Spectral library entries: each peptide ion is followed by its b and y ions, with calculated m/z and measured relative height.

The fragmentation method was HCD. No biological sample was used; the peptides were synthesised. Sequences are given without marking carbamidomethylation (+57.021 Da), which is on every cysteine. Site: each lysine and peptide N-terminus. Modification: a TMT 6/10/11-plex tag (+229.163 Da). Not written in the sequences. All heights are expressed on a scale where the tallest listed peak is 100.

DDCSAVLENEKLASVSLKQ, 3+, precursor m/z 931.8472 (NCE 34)
> 147.076 5 [y1]
> 345.197 56 [b1]
> 460.224 100 [b2]
> 504.334 42 [y2]
> 617.418 16 [y3]
> 620.255 15 [b3]
> 704.450 41 [y4]
> 707.287 19 [b4]
> 716.469 26 [y9 2+]
> 778.324 39 [b5]
> 780.990 6 [y10 2+]
> 803.519 14 [y5]
> 838.011 16 [y11 2+]
> 860.435 41 [b11 2+]
> 877.392 44 [b6]
> 890.551 29 [y6]
> 902.533 7 [y12 2+]
> 952.495 22 [b13 2+]
> 959.075 9 [y13 2+]
> 961.588 28 [y7]
> 990.476 16 [b7]
> 996.011 14 [b14 2+]
> 1008.609 4 [y14 2+]
> 1044.127 4 [y15 2+]
> 1045.546 8 [b15 2+]
> 1074.672 16 [y8]
> 1087.643 4 [y16 2+]
> 1089.062 9 [b16 2+]
> 1119.519 16 [b8]
> 1145.604 5 [b17 2+]
> 1167.659 10 [y17 2+]
> 1225.172 5 [y18 2+]
> 1233.562 7 [b9]
> 1362.604 7 [b10]
> 1431.930 2 [y9]
> 1804.058 1 [y12]

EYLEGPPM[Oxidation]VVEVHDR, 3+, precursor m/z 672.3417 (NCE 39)
> 175.119 34 [y1]
> 214.106 3 [y3 2+]
> 263.640 1 [y4 2+]
> 290.146 6 [y2]
> 359.213 24 [b1]
> 377.696 2 [y6 2+]
> 427.205 11 [y3]
> 522.276 52 [b2]
> 526.273 20 [y4]
> 549.274 5 [y9 2+]
> 597.800 5 [y10 2+]
> 635.360 47 [b3]
> 655.316 25 [y5]
> 754.384 30 [y6]
> 764.403 33 [b4]
> 821.424 100 [b5]
> 853.453 19 [y7]
> 863.440 2 [b13 2+]
> 918.477 2 [b6]
> 1000.488 2 [y8]
> 1015.530 1 [b7]
> 1097.541 6 [y9]
> 1162.565 2 [b8]

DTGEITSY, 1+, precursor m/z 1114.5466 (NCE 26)
> 269.113 1 [y2]
> 345.197 19 [b1]
> 446.245 16 [b2]
> 503.266 10 [b3]
> 632.309 100 [b4]
> 745.393 99 [b5]
> 770.357 2 [y7]
> 846.441 67 [b6]
> 933.473 46 [b7]

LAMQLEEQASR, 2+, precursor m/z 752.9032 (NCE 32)
> 175.119 30 [y1]
> 262.151 7 [y2]
> 333.188 7 [y3]
> 343.254 66 [b1]
> 414.291 48 [b2]
> 461.247 37 [y4]
> 545.332 29 [b3]
> 590.289 37 [y5]
> 673.390 50 [b4]
> 719.332 17 [y6]
> 786.474 36 [b5]
> 832.416 23 [y7]
> 915.517 50 [b6]
> 960.474 22 [y8]
> 1044.560 42 [b7]
> 1091.515 42 [y9]
> 1162.552 100 [y10]
> 1172.618 18 [b8]
> 1243.655 14 [b9]
> 1330.687 18 [b10]